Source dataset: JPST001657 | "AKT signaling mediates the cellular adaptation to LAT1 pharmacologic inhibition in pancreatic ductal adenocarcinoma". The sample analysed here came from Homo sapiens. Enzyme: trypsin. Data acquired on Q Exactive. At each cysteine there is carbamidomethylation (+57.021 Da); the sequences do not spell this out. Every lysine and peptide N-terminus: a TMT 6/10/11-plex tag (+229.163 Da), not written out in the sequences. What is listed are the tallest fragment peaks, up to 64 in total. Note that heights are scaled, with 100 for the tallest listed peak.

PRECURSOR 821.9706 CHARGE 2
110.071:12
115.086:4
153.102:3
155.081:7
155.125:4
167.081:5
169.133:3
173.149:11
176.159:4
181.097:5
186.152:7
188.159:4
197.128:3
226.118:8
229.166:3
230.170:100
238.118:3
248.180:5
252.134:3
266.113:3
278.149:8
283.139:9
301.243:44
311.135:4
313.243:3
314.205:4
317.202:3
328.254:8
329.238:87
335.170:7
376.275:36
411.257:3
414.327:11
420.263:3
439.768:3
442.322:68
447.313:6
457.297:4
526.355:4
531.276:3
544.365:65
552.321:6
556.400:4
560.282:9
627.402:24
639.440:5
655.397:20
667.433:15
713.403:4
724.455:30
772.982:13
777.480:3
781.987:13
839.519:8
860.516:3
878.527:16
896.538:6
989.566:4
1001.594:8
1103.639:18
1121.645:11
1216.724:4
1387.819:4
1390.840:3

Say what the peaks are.
230.17 tag ion | 329.24 b1 | 442.32 b2 | 544.37 y3 | 301.24 a1 | 376.28 y1 | 724.46 b5 | 627.40 y4-H3PO4 | 1103.64 y9-H3PO4 | 878.53 y7-H3PO4 | 667.43 b4 | 772.98 p-H3PO4²⁺ | 414.33 a2 | 283.14 internal PQG | 226.12 internal PQ | 1001.59 b8-H3PO4 | 155.08 internal GP | 447.31 y2 | 552.32 y9-H3PO4²⁺ | 639.44 a4 | 526.36 y3-H2O | 1216.72 y10-H3PO4 | 439.77 y7-H3PO4²⁺ | 411.26 y6-H3PO4²⁺ | 252.13 internal GPP

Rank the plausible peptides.
VLPQGPPT[Phospho]PAK
Reliability: secure, 99%

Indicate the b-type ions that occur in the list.
b1, b2, b4 and b5.

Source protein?
Codanin-1 (CDAN1, Q8IWY9), residues 64 to 74.

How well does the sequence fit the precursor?
m/z calculated: 821.9703. Resulting error: +0.3 ppm.

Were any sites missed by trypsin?
It has none.